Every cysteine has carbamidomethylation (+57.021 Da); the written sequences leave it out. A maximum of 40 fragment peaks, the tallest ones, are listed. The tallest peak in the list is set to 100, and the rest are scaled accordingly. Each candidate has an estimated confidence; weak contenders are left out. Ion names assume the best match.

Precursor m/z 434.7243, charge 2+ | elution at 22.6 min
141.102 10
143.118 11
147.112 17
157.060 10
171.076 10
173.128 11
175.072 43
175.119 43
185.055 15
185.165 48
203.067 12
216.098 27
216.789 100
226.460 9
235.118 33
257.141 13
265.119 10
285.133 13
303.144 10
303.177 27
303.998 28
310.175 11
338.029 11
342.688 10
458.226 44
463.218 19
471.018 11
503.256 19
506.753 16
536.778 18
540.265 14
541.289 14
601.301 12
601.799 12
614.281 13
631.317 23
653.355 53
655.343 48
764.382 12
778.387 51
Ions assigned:
ion	m/z
y1 +K	147.112
y2 +Y	310.175
y4 +ET	540.265
y5 +L	653.355
b2 +SQ	216.098
b4 +LE	458.226
y6-NH3	764.382
Rank 1: SQLETYK 0.95
Mods: none; Molecular formula: C38H61N9O14; Theoretical neutral mass: 867.4338 Da; Mass error: +0.3 ppm; Cleavages seen: 5 of 6; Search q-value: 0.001; From protein: Hook microtubule tethering protein 3 (HOOK3, A0A3Q1LF92); Residues: 366-372

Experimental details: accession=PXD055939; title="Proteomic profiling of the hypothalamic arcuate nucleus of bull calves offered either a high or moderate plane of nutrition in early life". Organism(s): Bos taurus. Recorded for this sample: material: hypothalamic arcuate nucleus. Protease for the digest: trypsin. Instrument: Q Exactive HF (fragmentation by HCD).